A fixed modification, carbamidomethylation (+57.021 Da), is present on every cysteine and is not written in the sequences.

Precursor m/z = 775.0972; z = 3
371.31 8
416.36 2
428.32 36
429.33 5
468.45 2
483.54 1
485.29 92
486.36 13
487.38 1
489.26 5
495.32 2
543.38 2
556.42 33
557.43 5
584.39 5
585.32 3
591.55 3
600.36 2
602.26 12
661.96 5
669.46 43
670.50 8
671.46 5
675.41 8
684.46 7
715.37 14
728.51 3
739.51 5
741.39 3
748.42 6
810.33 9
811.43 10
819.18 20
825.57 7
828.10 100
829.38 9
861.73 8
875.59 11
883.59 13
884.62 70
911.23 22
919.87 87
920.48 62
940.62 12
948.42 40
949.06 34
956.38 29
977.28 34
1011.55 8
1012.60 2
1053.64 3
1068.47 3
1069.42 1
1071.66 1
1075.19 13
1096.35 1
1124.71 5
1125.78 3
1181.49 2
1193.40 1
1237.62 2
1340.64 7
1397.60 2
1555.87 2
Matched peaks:
- 371.31: y(3)
- 428.32: y(4)
- 429.33: y(4) 13C
- 485.29: y(5)
- 486.36: y(5) 13C
- 489.26: b(5)
- 556.42: y(6)
- 557.43: y(6) 13C
- 600.36: y(13)++
- 602.26: b(6)
- 661.96: b(13)-H2O++
- 669.46: y(7)
- 670.50: y(7) 13C
- 675.41: y(15)-H2O++
- 684.46: y(15)++
- 715.37: b(7)
- 739.51: y(16)-H2O++
- 748.42: y(16)++
- 811.43: b(8)-NH3
- 819.18: b(17)-H2O++
- 825.57: y(9)
- 828.10: b(17)++
- 861.73: y(18)++
- 875.59: b(18)-H2O++
- 884.62: b(18)++
- 911.23: b(19)-H2O++
- 919.87: b(19)++
- 948.42: b(20)++
- 977.28: b(21)++
- 1053.64: b(10)
- 1075.19: b(23)++
- 1124.71: b(11)
- 1125.78: b(11) 13C
- 1340.64: b(13)
- 1555.87: b(16)
Putative peptide: (+42.01)-FGAGNILLKPASEGTGVIAGGPVR
Confidence: fair
Neutral mass: 2322.270 Da

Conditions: Origin (species): Bacillus subtilis subsp. subtilis str. 168. The protease used was trypsin. Recorded on Q Exactive Plus. The fragment scans are low resolution (about ±0.5 m/z).